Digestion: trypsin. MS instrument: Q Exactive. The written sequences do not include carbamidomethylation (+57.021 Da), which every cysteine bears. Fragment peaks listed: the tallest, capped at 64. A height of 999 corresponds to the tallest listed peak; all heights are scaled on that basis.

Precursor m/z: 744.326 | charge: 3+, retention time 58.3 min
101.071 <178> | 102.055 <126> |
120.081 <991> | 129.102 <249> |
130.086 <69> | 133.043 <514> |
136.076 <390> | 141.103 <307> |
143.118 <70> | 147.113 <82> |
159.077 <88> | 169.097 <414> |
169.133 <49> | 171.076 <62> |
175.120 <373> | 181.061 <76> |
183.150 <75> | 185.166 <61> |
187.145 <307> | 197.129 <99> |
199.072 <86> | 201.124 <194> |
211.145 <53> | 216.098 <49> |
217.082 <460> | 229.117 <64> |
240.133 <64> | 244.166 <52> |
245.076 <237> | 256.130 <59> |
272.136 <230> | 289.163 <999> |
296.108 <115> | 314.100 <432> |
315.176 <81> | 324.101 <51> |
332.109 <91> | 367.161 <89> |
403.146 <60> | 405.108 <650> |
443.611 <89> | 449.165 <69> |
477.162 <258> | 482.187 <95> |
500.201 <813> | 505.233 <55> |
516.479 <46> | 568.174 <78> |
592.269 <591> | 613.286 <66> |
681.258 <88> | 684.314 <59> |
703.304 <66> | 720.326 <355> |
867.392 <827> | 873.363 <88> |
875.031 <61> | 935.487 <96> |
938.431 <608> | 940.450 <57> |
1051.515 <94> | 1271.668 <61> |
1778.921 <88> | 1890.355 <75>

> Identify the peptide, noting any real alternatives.
DECYLPASEDIAFQSTDNR - firm, 99%

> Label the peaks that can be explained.
101.071,imm. Q
102.055,imm. E
120.081,imm. F
133.043,imm. C(cam)
136.076,imm. Y
141.103,internal PA-CO
159.077,internal AS
169.097,internal PA
175.120,y1
183.150,internal LP-CO
201.124,internal DI-CO
211.145,internal LP
216.098,internal QS
217.082,a2
229.117,internal DI
245.076,b2
256.130,internal PAS
272.136,y2-NH3
289.163,y2
296.108,internal CY-CO
314.100,internal SED-H2O
324.101,internal CY
332.109,internal SED
403.146,internal ASED
405.108,b3
500.201,internal PASED
505.233,y4
568.174,b4
592.269,y5
613.286,internal PASEDI
681.258,b5
703.304,y6-NH3
720.326,y6
867.392,y7
938.431,y8
1051.515,y9

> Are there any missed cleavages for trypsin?
No missed cleavages.

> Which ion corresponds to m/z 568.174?
Identity of m/z 568.174: b4 - the first 4 residues (DECY), charge 1+.

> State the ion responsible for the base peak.
mz=289.163; ion=y2; description=the last 2 residues (NR), charge 1+